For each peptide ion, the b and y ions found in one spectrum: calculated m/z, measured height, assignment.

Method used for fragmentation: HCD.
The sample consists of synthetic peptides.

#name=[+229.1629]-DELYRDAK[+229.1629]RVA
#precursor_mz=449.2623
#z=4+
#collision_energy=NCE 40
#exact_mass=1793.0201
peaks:
m/z: 474.24, rel_int: 1000, annotation: b2+
m/z: 345.20, rel_int: 610, annotation: b1+
m/z: 387.26, rel_int: 520, annotation: y5++
m/z: 483.95, rel_int: 450, annotation: y10+++
m/z: 587.32, rel_int: 380, annotation: b3+
m/z: 444.78, rel_int: 290, annotation: y6++
m/z: 511.26, rel_int: 250, annotation: b6++
m/z: 440.94, rel_int: 180, annotation: y9+++
m/z: 351.74, rel_int: 140, annotation: y4++
m/z: 453.75, rel_int: 70, annotation: b5++
m/z: 189.12, rel_int: 40, annotation: y2+
m/z: 750.39, rel_int: 40, annotation: b4+
m/z: 403.24, rel_int: 20, annotation: y8+++
m/z: 604.36, rel_int: 20, annotation: y8++
m/z: 725.41, rel_int: 20, annotation: b8++
m/z: 535.98, rel_int: 10, annotation: b9+++
m/z: 546.78, rel_int: 10, annotation: b7++
//

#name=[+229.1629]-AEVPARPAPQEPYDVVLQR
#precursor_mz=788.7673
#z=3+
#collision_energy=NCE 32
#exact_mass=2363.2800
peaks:
m/z: 875.95, rel_int: 1000, annotation: b14++
m/z: 614.40, rel_int: 571, annotation: y5+
m/z: 688.38, rel_int: 428, annotation: b11++
m/z: 175.12, rel_int: 286, annotation: y1+
m/z: 427.26, rel_int: 286, annotation: b6++
m/z: 529.32, rel_int: 286, annotation: b3+
m/z: 925.49, rel_int: 286, annotation: b15++
m/z: 975.02, rel_int: 286, annotation: b16++
m/z: 989.54, rel_int: 286, annotation: y8+
m/z: 1032.55, rel_int: 286, annotation: y18++
m/z: 430.25, rel_int: 143, annotation: b2+
m/z: 918.49, rel_int: 143, annotation: y16++
m/z: 968.03, rel_int: 143, annotation: y17++
m/z: 1031.56, rel_int: 143, annotation: b17++
//

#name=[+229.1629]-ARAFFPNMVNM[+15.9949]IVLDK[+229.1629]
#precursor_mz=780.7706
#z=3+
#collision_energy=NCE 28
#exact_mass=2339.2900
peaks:
m/z: 604.39, rel_int: 1000, annotation: y3+
m/z: 703.46, rel_int: 1000, annotation: y4+
m/z: 376.28, rel_int: 750, annotation: y1+
m/z: 632.35, rel_int: 750, annotation: b9++
m/z: 762.89, rel_int: 750, annotation: b11++
m/z: 819.43, rel_int: 750, annotation: b12++
m/z: 491.30, rel_int: 500, annotation: y2+
m/z: 582.81, rel_int: 500, annotation: b8++
m/z: 689.37, rel_int: 500, annotation: b10++
m/z: 868.96, rel_int: 500, annotation: b13++
//

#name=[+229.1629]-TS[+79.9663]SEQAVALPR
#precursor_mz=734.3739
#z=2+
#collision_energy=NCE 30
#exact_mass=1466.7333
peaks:
m/z: 970.53, rel_int: 1000, annotation: y9+
m/z: 272.17, rel_int: 840, annotation: y2+
m/z: 175.12, rel_int: 510, annotation: y1+
m/z: 754.46, rel_int: 500, annotation: y7+
m/z: 456.29, rel_int: 460, annotation: y4+
m/z: 331.22, rel_int: 440, annotation: b1+
m/z: 385.26, rel_int: 400, annotation: y3+
m/z: 1083.49, rel_int: 350, annotation: b8+
m/z: 498.22, rel_int: 340, annotation: b2+
m/z: 626.40, rel_int: 280, annotation: y6+
m/z: 555.36, rel_int: 240, annotation: y5+
m/z: 913.39, rel_int: 240, annotation: b6+
m/z: 1012.45, rel_int: 230, annotation: b7+
m/z: 714.29, rel_int: 220, annotation: b4+
m/z: 842.35, rel_int: 210, annotation: b5+
m/z: 883.50, rel_int: 210, annotation: y8+
m/z: 1137.53, rel_int: 80, annotation: y10+
m/z: 1293.63, rel_int: 70, annotation: b10+
//

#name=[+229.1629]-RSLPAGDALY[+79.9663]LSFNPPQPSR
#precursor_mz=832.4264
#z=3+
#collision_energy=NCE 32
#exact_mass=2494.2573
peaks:
m/z: 681.37, rel_int: 1000, annotation: y6+
m/z: 677.34, rel_int: 880, annotation: b10++
m/z: 463.77, rel_int: 790, annotation: b7++
m/z: 555.83, rel_int: 510, annotation: b9++
m/z: 341.19, rel_int: 470, annotation: y6++
m/z: 907.96, rel_int: 370, annotation: b14++
m/z: 499.29, rel_int: 350, annotation: b8++
m/z: 1029.51, rel_int: 350, annotation: y9+
m/z: 795.41, rel_int: 310, annotation: y7+
m/z: 359.20, rel_int: 270, annotation: y3+
m/z: 733.88, rel_int: 270, annotation: b11++
m/z: 584.32, rel_int: 220, annotation: y5+
m/z: 942.48, rel_int: 190, annotation: y8+
m/z: 586.39, rel_int: 180, annotation: b3+
m/z: 777.40, rel_int: 170, annotation: b12++
m/z: 1142.60, rel_int: 170, annotation: y10+
m/z: 926.53, rel_int: 120, annotation: b7+
m/z: 997.56, rel_int: 100, annotation: b8+
m/z: 175.12, rel_int: 80, annotation: y1+
m/z: 850.93, rel_int: 60, annotation: b13++
m/z: 1110.65, rel_int: 60, annotation: b9+
m/z: 1385.62, rel_int: 60, annotation: y11+
m/z: 1569.75, rel_int: 60, annotation: y13+
m/z: 292.66, rel_int: 50, annotation: y5++
m/z: 956.48, rel_int: 50, annotation: b15++
m/z: 293.70, rel_int: 40, annotation: b3++
m/z: 377.74, rel_int: 40, annotation: b5++
m/z: 1353.68, rel_int: 40, annotation: b10+
m/z: 1814.90, rel_int: 40, annotation: b14+
m/z: 262.15, rel_int: 30, annotation: y2+
m/z: 398.21, rel_int: 30, annotation: y7++
m/z: 1498.71, rel_int: 30, annotation: y12+
m/z: 386.27, rel_int: 20, annotation: b1+
m/z: 406.25, rel_int: 20, annotation: b6++
m/z: 785.38, rel_int: 20, annotation: y13++
//

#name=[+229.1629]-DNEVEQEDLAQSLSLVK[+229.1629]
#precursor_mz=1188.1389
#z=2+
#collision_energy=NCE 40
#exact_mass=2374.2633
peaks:
m/z: 588.28, rel_int: 1000, annotation: b3+
m/z: 376.28, rel_int: 960, annotation: y1+
m/z: 1188.52, rel_int: 770, annotation: b8+
m/z: 687.35, rel_int: 620, annotation: b4+
m/z: 816.39, rel_int: 550, annotation: b5+
m/z: 475.34, rel_int: 420, annotation: y2+
m/z: 345.20, rel_int: 410, annotation: b1+
m/z: 675.46, rel_int: 340, annotation: y4+
m/z: 459.24, rel_int: 290, annotation: b2+
m/z: 944.45, rel_int: 290, annotation: b6+
m/z: 588.43, rel_int: 210, annotation: y3+
m/z: 1301.61, rel_int: 180, annotation: b9+
m/z: 875.58, rel_int: 170, annotation: y6+
m/z: 1372.64, rel_int: 170, annotation: b10+
m/z: 1073.49, rel_int: 160, annotation: b7+
m/z: 788.54, rel_int: 110, annotation: y5+
m/z: 1003.63, rel_int: 90, annotation: y7+
m/z: 1074.67, rel_int: 90, annotation: y8+
m/z: 1187.76, rel_int: 80, annotation: y9+
m/z: 1500.70, rel_int: 80, annotation: b11+
m/z: 1431.83, rel_int: 40, annotation: y11+
//

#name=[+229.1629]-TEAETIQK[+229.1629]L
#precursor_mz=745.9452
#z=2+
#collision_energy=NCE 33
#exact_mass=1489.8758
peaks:
m/z: 680.40, rel_int: 1000, annotation: b8++
m/z: 460.26, rel_int: 640, annotation: b2+
m/z: 617.42, rel_int: 520, annotation: y3+
m/z: 660.34, rel_int: 510, annotation: b4+
m/z: 489.36, rel_int: 450, annotation: y2+
m/z: 331.22, rel_int: 430, annotation: b1+
m/z: 761.39, rel_int: 420, annotation: b5+
m/z: 831.55, rel_int: 380, annotation: y5+
m/z: 874.47, rel_int: 340, annotation: b6+
m/z: 531.30, rel_int: 310, annotation: b3+
m/z: 1031.63, rel_int: 270, annotation: y7+
m/z: 730.50, rel_int: 260, annotation: y4+
m/z: 1002.53, rel_int: 240, annotation: b7+
m/z: 960.59, rel_int: 220, annotation: y6+
m/z: 1160.67, rel_int: 190, annotation: y8+
//

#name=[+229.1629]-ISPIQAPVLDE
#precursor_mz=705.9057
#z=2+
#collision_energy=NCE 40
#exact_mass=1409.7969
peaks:
m/z: 768.48, rel_int: 1000, annotation: b5+
m/z: 430.29, rel_int: 980, annotation: b2+
m/z: 640.42, rel_int: 920, annotation: b4+
m/z: 839.52, rel_int: 760, annotation: b6+
m/z: 263.09, rel_int: 480, annotation: y2+
m/z: 343.25, rel_int: 470, annotation: b1+
m/z: 148.06, rel_int: 230, annotation: y1+
m/z: 376.17, rel_int: 120, annotation: y3+
m/z: 527.34, rel_int: 110, annotation: b3+
m/z: 572.29, rel_int: 110, annotation: y5+
m/z: 1035.64, rel_int: 70, annotation: b8+
m/z: 936.57, rel_int: 40, annotation: b7+
m/z: 643.33, rel_int: 20, annotation: y6+
//